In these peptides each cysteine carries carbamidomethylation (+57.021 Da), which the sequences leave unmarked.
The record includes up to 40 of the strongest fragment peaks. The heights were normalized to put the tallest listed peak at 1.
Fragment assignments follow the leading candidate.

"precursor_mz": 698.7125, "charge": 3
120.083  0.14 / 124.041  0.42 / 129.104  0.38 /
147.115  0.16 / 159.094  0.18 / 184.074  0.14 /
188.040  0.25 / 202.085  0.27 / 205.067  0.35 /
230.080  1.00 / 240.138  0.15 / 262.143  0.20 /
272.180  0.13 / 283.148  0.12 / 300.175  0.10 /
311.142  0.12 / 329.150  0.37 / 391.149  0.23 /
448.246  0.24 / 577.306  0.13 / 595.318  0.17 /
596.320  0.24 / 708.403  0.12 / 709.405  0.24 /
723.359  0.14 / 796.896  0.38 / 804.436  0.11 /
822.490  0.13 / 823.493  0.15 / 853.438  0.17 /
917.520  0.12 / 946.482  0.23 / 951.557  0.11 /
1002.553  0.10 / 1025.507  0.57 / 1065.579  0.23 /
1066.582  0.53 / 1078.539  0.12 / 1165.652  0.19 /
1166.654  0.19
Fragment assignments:
- y1 +K, 147.115
- y10, 1078.539
- b7, 804.436
- b8 +I, 917.520
- b16^2+, 853.438
- y1-H2O, 129.104
- y9-NH3, 946.482
- b2-NH3, 240.138
- F immonium, 120.083
Candidate: KQGLEFTIVDTSDLASLEK
Probability: 0.90
Modifications: none
Formula: C92H152N22O33
Measured neutral mass: 2093.116 Da

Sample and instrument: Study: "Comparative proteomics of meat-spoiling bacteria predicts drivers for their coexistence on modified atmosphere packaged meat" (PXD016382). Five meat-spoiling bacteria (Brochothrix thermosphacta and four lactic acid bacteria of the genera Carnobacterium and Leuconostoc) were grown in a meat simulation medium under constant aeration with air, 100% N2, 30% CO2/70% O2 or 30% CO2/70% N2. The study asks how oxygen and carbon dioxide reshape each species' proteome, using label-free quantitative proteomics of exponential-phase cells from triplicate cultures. Conditions of this sample: material: bacterial cells; medium: meat simulation medium; time: exponential growth phase. Proteolysis: trypsin. Instrument: Q Exactive HF-X; fragmentation: HCD.